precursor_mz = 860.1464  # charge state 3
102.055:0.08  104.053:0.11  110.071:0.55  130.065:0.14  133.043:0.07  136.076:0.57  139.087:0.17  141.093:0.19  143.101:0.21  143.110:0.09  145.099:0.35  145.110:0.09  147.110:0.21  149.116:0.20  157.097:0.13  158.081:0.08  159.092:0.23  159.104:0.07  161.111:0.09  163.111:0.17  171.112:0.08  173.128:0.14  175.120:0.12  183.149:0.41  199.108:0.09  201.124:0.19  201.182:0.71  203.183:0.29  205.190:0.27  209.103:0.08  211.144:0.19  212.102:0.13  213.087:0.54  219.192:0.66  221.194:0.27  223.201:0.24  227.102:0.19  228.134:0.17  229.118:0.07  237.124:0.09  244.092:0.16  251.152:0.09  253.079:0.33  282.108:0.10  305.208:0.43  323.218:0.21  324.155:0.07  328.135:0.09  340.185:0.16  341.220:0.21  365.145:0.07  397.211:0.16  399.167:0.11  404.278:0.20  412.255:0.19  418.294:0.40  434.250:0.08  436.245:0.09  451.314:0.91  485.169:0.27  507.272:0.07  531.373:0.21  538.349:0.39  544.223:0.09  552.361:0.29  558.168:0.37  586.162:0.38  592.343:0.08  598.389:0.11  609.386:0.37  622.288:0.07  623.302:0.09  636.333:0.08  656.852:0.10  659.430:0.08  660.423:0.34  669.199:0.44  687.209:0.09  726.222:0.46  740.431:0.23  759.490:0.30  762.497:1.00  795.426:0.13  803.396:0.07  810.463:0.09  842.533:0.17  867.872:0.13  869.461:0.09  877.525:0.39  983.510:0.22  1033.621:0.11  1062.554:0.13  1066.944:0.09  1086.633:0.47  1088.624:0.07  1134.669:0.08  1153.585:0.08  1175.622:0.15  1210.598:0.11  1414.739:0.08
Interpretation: (itraq8)-ILEVTPEPIEGINEMASK(itraq8)
Match probability: 99%
Competing matches: none in contention
Modifications: an iTRAQ 8-plex tag on the N-terminus and an iTRAQ 8-plex tag on K18
Molecular formula: C100[13C]14H192N26[15N]2O36S
Calculated monoisotopic mass: 2577.4185 Da
Precursor mass error: -0.4 ppm
Bond coverage: 11 of 17
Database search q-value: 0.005
Species: Penaeus vannamei
Precursor neutral mass: 2577.417 Da
Residues whose order the peaks leave open: T5-E7, P8-I12
Peak annotations:
451.314: y1 +K(itraq8)
538.349: y2 +S
609.386: y3 +A
740.431: y4 +M
869.461: y5 +E
983.510: y6 +N
418.294: b1 +(itraq8)-I
531.373: b2 +L
660.423: b3 +E
759.490: b4 +V
1086.633: b7 +TPE
842.533: b5-H2O
102.055: immonium E
104.053: immonium M

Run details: The sample comes from Penaeus vannamei. Conditions of this sample: material: hepatopancreas; treatment: white spot syndrome virus infection; time: 12 h post infection. The digest was prepared with trypsin. Data acquired on Q Exactive HF.